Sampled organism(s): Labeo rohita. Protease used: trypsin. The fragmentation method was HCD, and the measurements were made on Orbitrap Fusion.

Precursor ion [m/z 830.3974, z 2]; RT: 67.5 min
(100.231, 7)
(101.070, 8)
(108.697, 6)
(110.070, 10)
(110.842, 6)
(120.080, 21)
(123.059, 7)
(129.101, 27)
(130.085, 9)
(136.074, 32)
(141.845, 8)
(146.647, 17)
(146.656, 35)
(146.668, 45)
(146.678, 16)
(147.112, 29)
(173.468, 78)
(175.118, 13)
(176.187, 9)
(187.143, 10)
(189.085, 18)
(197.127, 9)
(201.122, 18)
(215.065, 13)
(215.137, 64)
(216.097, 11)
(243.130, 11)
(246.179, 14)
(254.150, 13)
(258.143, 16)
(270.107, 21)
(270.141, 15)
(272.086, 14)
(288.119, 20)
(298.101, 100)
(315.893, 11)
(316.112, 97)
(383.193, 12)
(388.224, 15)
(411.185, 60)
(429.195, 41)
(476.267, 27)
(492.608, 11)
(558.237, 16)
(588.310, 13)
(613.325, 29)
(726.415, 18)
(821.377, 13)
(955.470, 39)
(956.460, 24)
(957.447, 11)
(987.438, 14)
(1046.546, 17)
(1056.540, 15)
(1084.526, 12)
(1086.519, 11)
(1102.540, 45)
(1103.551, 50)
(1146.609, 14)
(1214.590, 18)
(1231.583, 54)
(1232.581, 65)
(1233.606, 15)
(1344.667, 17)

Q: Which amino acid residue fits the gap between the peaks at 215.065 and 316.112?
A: The two peaks differ by 101.047; this matches threonine (T), residue mass 101.048.

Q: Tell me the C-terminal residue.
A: Lysine, K.

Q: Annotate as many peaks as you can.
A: 147.112 is y1 | 246.179 is y2 | 476.267 is y4 | 613.325 is y5 | 726.415 is y6 | 955.470 is y8 | 1102.540 is y9 | 1231.583 is y10 | 1344.667 is y11 | 215.065 is b2 | 316.112 is b3 | 429.195 is b4 | 558.237 is b5 | 129.101 is y1-H2O | 130.085 is y1-NH3 | 1084.526 is y9-H2O | 298.101 is b3-H2O | 411.185 is b4-H2O | 288.119 is a3 | 821.377 is precursor-H2O^2+ | 187.143 is internal TL-CO | 197.127 is internal TL-H2O | 215.137 is internal TL | 243.130 is internal LE | 110.070 is imm(H) | 120.080 is imm(F) | 1103.551 is y9 isotope | 1232.581 is y10 isotope

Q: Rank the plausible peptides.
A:
  (ac)-GDTLEFNDIHTEVK | 0.99

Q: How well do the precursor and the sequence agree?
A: From the calculated m/z, 830.3967, an error of +0.9 ppm follows.

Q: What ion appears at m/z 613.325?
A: Ion y5 is the peak at m/z 613.325: the last 5 residues (HTEVK), charge 1+.

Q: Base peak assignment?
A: mz=298.101; ion=b3-H2O; description=the first 3 residues (GDT), charge 1+ after loss of water